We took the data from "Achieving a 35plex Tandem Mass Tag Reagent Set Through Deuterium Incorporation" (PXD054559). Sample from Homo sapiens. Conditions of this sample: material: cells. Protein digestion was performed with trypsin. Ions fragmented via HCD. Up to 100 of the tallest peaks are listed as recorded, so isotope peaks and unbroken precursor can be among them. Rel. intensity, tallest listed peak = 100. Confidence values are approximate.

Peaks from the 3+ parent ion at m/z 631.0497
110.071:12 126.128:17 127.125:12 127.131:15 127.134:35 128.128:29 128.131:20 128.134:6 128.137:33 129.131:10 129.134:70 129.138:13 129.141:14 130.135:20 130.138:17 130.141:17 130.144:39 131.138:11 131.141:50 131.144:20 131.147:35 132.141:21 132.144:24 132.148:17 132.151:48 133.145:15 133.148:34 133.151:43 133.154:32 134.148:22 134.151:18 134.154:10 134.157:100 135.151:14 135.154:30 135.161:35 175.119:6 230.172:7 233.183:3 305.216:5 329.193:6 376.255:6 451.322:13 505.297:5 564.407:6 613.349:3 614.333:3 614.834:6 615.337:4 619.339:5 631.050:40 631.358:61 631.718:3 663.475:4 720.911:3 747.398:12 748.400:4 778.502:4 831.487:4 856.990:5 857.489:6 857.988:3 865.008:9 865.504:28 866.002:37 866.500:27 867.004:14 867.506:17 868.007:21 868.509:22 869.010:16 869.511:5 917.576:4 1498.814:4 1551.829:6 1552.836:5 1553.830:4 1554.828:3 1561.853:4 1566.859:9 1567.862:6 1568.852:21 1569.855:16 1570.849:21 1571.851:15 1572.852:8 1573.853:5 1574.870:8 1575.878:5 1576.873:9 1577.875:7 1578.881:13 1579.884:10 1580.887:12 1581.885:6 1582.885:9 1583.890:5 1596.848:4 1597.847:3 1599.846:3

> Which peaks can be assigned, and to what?
126.128 reporter, 127.125 reporter, 127.131 reporter, 127.134 reporter, 128.128 reporter, 128.131 reporter, 128.134 reporter, 128.137 reporter, 129.131 reporter, 129.134 reporter, 129.138 reporter, 129.141 reporter, 130.135 reporter, 130.138 reporter, 130.141 reporter, 130.144 reporter, 131.138 reporter, 131.141 reporter, 131.144 reporter, 131.147 reporter, 132.141 reporter, 132.144 reporter, 132.148 reporter, 132.151 reporter, 133.145 reporter, 133.148 reporter, 133.151 reporter, 133.154 reporter, 134.148 reporter, 134.151 reporter, 134.154 reporter, 134.157 reporter, 135.151 reporter, 135.154 reporter, 135.161 reporter, 305.216 cleaved tag, 376.255 b1, 451.322 y1, 505.297 b2, 564.407 y2, 614.834 b8^2, 615.337 b8^2 M+1, 619.339 b3, 631.050 precursor^3, 663.475 y3, 720.911 b10^2, 747.398 b4, 748.400 b4 M+1, 778.502 y4, 917.576 y5-NH3

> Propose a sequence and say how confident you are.
[+304.2071]-AENQPIRDVLK[+304.2071], probability 99%

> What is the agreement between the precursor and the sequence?
The calculated value is m/z 631.0467, and the resulting error is +4.7 ppm.

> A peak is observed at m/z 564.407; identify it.
Ion: y2. m/z: 564.407. Corresponds to the last 2 residues (LK), charge 1+.